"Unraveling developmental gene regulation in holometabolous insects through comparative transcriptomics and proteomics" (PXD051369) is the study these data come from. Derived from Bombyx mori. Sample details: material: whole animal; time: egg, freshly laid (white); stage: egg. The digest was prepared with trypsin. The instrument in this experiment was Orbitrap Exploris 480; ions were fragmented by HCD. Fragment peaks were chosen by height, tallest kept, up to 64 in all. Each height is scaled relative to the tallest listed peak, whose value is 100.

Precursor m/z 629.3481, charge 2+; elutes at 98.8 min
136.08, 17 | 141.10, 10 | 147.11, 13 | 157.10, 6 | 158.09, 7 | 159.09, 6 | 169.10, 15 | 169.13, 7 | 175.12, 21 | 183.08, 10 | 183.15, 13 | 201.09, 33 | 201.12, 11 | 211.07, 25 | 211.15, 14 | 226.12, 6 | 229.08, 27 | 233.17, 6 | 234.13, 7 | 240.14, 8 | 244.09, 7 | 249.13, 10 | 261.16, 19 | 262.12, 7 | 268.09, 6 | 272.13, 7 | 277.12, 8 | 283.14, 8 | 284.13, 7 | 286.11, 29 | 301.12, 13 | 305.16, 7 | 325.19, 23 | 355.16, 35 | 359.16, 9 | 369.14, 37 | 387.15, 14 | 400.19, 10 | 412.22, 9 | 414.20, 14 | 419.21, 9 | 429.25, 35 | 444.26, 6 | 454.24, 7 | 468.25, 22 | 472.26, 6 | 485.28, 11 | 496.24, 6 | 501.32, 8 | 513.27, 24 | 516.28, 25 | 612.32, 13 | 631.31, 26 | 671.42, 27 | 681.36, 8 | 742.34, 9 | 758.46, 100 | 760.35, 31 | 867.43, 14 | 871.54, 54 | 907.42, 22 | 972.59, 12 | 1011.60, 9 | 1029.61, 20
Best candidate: [Acetyl]-DAGTISGLNVLR
Match confidence: 0.80
Other candidates: none of these (0.20)
Neutral mass: 1256.682 Da
Annotated peaks: y1-NH3 = 158.09, y1 = 175.12, a2 = 201.09, internal IS = 201.12, b2-H2O = 211.07, b2 = 229.08, b3-H2O = 268.09, b3 = 286.11, a4 = 359.16, b4-H2O = 369.14, b4 = 387.15, y4 = 501.32, y6 = 671.42, y7 = 758.46, y8 = 871.54, y9 = 972.59, y10-H2O = 1011.60, y10 = 1029.61